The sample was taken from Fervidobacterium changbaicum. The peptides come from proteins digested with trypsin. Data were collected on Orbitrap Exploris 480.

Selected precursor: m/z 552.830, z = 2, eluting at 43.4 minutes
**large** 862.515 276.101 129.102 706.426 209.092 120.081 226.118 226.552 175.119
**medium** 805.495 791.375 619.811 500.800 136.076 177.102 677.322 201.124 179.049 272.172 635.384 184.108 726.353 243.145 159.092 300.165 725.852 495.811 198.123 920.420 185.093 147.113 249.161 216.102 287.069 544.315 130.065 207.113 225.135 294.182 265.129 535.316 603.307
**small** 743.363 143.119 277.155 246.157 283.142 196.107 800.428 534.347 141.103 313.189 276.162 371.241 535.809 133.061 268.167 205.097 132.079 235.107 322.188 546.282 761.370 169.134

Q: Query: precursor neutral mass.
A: Subtract 1.00728 from the m/z and multiply the result by 2: 1103.645 Da.

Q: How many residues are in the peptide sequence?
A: 10 residues in total.

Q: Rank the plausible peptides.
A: NKGVATVLFR
Match confidence: firm, 99%
Alternatives: none

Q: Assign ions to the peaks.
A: y8 862.515 | y6 706.426 | Imm-F 120.081 | b2-NH3 226.118 | y1 175.119 | y7 805.495 | a3 272.172 | y5 635.384 | b2 243.145 | b3 300.165 | y9++ 495.811 | precursor-NH3++ 544.315 | b2-H2O 225.135 | b6-H2O++ 277.155 | b3-NH3 283.142 | y4 534.347 | y2 322.188

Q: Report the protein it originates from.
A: Ig-like domain (Group 3) (CBS1_04245, A0ABX5QRR5), residues 155 to 164.